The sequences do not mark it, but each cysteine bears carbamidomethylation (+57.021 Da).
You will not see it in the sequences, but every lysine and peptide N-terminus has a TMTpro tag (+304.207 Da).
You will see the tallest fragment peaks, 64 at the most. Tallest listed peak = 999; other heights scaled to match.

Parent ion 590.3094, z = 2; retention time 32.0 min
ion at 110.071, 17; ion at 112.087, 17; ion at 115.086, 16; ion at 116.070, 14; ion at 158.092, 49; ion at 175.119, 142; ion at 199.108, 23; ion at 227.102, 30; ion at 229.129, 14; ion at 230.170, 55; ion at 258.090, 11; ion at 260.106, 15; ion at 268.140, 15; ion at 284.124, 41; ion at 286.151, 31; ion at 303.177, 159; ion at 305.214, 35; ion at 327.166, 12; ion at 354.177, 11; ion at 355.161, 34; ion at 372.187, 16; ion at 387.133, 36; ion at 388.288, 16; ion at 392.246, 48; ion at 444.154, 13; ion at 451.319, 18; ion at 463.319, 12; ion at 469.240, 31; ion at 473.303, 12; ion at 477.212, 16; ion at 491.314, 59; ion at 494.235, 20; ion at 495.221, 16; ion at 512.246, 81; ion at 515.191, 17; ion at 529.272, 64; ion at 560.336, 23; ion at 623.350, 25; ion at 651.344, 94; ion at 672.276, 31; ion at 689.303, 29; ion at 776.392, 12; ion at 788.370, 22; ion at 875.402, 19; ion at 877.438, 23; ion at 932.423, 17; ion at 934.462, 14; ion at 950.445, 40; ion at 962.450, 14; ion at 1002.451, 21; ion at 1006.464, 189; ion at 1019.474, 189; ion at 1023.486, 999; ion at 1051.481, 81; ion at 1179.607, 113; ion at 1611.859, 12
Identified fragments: 112.09 [imm R-NH3]; 158.09 [y(1)-NH3]; 175.12 [y(1)]; 229.13 [y(2)-NH3]; 284.12 [int PEG]; 286.15 [y(3)-NH3]; 303.18 [y(3)]; 305.21 [whole tag]; 355.16 [int PEGA]; 387.13 [int CPE]; 392.25 [b(1)]; 444.15 [int CPEG]; 463.32 [a(2)]; 473.30 [b(2)-H2O]; 491.31 [b(2)]; 512.25 [y(5)-NH3]; 529.27 [y(5)]; 623.35 [a(3)]; 651.34 [b(3)]; 672.28 [y(6)-NH3]; 689.30 [y(6)]; 788.37 [y(7)]; 877.44 [b(5)]; 934.46 [b(6)]; 1179.61 [p]
Leading candidate: SVCPEGAR - 99%
Formula: C42[13C]7H83N13[15N]2O16S
Precursor mass error: +0.3 ppm
Explained intensity: 38%
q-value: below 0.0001
Protein: Epidermal growth factor receptor kinase substrate 8 (Eps8, Q08509)
Location: 764-771
Taxon: Mus musculus
Neutral mass: 1178.604 Da

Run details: Sampled organism(s): Mus musculus. Conditions of this sample: material: chondrocytes; extract: total protein (unenriched); fraction: 06. Proteolysis: trypsin. MS/MS acquired on Orbitrap Fusion Lumos.